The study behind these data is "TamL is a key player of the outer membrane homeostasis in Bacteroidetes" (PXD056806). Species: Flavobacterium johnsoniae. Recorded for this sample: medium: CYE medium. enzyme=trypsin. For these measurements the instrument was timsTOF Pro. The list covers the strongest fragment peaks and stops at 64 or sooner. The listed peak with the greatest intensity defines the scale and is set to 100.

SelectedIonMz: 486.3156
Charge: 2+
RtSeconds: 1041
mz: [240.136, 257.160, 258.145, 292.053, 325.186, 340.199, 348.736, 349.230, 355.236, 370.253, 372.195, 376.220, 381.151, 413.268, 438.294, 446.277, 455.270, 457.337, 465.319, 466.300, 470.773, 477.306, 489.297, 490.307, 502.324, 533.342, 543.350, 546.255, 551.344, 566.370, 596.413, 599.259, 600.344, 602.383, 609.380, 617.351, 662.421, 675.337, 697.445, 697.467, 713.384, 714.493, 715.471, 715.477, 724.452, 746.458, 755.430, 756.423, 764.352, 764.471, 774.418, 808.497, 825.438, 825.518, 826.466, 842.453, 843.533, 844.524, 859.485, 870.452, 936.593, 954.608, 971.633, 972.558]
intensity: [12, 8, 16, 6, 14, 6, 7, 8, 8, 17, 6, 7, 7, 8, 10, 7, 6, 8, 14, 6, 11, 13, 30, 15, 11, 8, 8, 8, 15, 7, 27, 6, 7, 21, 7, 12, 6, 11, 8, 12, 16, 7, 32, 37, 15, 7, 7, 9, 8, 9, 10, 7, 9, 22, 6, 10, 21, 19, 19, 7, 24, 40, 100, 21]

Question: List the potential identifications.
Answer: KQLLLTQK
Confidence: confident

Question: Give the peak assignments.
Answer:
ion	m/z
y3	376.22
y4	489.30
y5	602.38
y6	715.47
y7	843.53
b2	257.16
b5	596.41
b6	697.47
b6(2+)	349.23
b7	825.52
b7(2+)	413.27
y2-17	258.15
b2-17	240.14
b4-18	465.32
b4-17	466.30
b7-17	808.50
precursor-18(2+)	477.31
int. QLL	355.24